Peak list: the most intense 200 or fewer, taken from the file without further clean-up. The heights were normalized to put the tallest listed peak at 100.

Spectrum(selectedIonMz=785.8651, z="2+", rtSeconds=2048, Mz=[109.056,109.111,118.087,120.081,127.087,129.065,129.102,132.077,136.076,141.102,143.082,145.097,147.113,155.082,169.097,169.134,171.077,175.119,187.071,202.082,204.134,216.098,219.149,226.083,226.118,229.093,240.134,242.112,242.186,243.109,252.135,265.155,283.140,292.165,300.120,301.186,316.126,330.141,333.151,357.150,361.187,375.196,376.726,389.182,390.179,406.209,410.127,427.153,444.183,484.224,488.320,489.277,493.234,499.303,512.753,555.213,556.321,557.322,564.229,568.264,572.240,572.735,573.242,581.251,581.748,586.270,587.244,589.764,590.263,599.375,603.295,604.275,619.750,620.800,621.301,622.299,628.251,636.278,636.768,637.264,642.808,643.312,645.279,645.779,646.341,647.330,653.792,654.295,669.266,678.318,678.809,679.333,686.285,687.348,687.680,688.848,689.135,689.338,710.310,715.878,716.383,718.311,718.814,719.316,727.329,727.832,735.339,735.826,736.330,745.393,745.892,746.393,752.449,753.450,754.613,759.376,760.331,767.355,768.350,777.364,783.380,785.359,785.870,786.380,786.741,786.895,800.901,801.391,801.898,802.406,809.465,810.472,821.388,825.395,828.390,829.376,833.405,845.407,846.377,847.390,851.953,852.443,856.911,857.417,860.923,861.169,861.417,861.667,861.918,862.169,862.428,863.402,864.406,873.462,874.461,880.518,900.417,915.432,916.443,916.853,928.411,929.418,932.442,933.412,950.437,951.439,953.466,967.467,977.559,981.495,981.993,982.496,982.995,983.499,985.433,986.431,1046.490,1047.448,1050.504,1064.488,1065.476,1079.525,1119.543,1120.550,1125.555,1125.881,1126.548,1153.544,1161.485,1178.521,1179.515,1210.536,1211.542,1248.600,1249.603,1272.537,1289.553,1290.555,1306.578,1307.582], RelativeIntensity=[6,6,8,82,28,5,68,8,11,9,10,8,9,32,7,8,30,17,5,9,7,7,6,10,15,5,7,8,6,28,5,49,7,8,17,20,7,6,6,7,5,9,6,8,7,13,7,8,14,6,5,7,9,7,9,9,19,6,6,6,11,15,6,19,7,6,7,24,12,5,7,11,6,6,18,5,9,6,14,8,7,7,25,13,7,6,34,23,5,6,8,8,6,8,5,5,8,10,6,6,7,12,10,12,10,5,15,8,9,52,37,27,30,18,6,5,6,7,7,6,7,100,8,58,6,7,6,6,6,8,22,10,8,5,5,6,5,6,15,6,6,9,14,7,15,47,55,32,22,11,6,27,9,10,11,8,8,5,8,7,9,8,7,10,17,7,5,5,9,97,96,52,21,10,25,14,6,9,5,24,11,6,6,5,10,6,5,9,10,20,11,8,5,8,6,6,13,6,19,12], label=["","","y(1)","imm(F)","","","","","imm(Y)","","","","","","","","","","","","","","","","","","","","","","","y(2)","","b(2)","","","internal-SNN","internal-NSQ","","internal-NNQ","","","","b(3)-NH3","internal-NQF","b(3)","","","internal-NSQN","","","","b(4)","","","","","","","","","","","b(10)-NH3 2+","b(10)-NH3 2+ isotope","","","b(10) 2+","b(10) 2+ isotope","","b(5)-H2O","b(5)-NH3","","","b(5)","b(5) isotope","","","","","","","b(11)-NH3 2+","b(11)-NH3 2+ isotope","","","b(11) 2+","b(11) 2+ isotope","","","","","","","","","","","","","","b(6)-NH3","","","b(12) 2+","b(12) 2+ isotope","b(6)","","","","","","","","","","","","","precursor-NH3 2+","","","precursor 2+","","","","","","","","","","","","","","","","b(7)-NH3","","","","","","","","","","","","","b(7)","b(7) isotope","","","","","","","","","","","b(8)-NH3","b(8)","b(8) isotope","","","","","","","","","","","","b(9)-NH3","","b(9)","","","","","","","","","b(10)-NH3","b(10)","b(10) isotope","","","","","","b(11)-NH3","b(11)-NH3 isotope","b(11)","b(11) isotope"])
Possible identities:
1. KYNSQNQSNNQFV	99%
Formula: C66H99N21O24 | Precursor mass error: -1.0 ppm | Intensity explained: 26% | Protein: Kininogen-1 (KNG1, P01042) | Specificity: one end was not made by the enzyme | Stretches of unproven order: K1-Y2

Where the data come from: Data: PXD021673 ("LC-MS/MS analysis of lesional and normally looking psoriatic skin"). The origin of the sample is Homo sapiens. Sample conditions: material: healthy skin; clinical group: healthy volunteer. Protease: trypsin. Setup: Q Exactive, HCD.